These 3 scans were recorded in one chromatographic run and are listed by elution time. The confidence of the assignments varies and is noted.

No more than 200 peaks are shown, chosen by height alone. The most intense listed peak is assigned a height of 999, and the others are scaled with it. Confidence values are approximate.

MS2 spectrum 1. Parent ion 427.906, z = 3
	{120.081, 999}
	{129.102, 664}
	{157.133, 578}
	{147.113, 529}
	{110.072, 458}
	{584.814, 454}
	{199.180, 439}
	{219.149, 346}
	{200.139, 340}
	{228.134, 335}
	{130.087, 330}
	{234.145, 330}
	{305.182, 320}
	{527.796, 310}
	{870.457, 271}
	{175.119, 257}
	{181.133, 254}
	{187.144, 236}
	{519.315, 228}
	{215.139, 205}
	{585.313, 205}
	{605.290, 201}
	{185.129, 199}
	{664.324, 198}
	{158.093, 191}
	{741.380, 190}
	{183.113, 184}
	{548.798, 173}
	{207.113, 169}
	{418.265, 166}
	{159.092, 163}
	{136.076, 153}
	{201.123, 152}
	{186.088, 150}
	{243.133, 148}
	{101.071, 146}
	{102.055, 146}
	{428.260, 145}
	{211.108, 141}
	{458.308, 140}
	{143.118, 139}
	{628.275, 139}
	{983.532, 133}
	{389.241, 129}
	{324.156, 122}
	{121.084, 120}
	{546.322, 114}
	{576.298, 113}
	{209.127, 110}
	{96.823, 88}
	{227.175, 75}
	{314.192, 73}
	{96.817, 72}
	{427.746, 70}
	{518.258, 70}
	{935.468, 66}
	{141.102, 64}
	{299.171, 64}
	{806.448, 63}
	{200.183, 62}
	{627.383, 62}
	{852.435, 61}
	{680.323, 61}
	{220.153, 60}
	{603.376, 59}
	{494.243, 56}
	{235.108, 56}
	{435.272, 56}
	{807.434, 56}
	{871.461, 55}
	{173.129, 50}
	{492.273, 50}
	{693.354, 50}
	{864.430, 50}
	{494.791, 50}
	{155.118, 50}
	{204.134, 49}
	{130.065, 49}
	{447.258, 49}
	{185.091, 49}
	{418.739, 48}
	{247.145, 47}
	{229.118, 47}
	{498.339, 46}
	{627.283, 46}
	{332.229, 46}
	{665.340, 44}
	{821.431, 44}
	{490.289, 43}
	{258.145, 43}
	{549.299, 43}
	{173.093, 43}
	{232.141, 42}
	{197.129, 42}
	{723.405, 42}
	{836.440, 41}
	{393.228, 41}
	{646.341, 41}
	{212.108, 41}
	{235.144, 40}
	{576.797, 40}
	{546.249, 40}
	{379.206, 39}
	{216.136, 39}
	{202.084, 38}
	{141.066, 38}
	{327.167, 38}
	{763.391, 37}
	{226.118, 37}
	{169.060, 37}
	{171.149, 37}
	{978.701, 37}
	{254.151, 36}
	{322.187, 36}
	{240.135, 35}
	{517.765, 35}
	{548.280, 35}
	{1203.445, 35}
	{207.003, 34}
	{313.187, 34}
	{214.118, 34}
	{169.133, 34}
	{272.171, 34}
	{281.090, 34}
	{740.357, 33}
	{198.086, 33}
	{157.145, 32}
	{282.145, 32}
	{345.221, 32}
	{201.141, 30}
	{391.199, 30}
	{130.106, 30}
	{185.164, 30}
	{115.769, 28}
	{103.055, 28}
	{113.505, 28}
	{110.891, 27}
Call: none found

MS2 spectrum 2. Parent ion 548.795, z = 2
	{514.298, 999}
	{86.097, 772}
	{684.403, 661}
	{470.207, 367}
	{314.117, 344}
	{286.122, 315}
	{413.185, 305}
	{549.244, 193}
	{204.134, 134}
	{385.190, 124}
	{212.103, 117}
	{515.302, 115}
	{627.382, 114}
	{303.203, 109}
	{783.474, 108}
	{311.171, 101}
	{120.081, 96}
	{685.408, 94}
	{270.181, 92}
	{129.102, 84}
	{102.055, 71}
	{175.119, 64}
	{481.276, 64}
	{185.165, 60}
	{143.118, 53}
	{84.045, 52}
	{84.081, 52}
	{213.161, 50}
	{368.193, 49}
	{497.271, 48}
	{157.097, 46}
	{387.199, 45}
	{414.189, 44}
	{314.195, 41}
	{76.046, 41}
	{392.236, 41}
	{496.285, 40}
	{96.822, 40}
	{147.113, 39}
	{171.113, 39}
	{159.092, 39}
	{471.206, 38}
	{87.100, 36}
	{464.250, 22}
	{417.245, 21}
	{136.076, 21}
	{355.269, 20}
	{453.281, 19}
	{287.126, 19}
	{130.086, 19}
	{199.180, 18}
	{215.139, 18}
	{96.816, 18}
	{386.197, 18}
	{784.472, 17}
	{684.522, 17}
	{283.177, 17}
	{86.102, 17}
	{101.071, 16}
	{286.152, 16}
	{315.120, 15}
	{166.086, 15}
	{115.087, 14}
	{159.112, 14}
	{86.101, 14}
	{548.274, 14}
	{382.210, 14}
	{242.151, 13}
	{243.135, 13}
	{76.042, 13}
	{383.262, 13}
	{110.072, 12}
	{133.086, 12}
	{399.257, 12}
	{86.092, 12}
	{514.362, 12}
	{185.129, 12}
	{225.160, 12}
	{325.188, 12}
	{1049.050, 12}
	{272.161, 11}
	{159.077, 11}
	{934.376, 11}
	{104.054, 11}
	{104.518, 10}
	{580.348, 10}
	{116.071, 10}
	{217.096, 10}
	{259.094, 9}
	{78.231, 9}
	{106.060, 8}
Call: none found

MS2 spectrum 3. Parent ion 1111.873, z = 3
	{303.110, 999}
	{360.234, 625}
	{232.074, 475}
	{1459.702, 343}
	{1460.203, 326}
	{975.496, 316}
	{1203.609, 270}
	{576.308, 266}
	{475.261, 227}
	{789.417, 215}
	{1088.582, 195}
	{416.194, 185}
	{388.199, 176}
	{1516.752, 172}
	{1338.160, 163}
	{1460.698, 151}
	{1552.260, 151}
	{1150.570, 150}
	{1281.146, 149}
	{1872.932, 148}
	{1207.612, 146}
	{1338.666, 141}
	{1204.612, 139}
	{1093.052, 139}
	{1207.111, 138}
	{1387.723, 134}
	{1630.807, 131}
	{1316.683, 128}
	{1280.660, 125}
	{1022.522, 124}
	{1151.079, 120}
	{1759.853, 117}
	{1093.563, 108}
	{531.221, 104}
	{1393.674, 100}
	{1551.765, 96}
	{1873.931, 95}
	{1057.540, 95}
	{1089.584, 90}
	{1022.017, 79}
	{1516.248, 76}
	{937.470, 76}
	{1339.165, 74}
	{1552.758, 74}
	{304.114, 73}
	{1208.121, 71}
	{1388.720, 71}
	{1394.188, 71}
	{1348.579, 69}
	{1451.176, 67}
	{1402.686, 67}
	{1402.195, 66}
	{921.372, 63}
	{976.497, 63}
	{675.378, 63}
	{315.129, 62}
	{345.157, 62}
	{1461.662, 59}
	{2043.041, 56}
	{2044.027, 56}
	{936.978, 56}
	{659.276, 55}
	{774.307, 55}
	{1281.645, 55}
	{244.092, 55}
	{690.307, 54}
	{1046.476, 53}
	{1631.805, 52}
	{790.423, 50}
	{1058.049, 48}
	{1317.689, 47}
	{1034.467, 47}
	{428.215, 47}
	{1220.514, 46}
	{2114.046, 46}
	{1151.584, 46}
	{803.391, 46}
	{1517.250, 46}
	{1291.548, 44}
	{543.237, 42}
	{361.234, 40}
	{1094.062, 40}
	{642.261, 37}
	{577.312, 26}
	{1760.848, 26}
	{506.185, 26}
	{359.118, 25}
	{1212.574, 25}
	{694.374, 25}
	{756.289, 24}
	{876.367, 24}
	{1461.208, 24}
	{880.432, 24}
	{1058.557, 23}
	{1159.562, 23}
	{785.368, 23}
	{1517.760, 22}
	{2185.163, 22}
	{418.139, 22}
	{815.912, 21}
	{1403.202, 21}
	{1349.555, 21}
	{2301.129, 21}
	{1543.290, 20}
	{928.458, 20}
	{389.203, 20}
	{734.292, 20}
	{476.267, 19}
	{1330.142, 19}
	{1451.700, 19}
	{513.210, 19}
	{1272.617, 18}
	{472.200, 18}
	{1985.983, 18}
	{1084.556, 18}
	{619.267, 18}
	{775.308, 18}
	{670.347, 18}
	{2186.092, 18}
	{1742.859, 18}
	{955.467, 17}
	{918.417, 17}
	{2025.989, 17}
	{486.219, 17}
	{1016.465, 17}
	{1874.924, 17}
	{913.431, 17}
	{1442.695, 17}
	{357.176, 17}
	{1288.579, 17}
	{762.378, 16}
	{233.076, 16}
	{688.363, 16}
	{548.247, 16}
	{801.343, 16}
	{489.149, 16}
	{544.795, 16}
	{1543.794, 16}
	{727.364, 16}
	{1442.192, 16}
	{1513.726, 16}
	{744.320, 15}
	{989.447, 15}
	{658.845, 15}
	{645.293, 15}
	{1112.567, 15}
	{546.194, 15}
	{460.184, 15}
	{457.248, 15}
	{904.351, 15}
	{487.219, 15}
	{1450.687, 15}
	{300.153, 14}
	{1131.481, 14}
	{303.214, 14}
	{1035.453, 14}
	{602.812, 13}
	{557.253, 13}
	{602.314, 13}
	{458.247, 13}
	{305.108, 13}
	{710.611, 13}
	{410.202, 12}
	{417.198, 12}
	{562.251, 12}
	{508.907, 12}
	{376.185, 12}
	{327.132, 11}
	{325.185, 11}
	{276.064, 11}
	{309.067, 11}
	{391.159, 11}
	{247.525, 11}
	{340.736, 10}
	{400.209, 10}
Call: unidentified

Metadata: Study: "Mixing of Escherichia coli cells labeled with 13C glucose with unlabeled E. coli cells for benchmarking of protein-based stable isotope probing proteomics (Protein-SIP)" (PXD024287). The sample was prepared from Escherichia coli. Benchmark for protein-based stable isotope probing (Protein-SIP) algorithms. Escherichia coli was grown to near-complete labeling on M9 glucose in which 1% or 10% of the glucose was single-carbon (13C2) or fully labeled (13C1-6) 13C glucose, in triplicate cultures. Labeled cells were then mixed with unlabeled cells at fixed ratios (50% to 99% unlabeled) to test quantification of partial labeling. SDT lysis at 95 °C, FASP tryptic digestion; 400 ng peptides on a C18 precolumn and 50 cm PepMap C18 EASY-Spray column, 140 min gradient, Q Exactive Plus, MS1 resolution 70,000. Recorded for this sample: strain: K-12; material: cell pellet; medium: M9 minimal medium with glucose. Proteolysis was carried out with trypsin. The measurements used Q Exactive Plus as the mass spectrometer and HCD for fragmentation.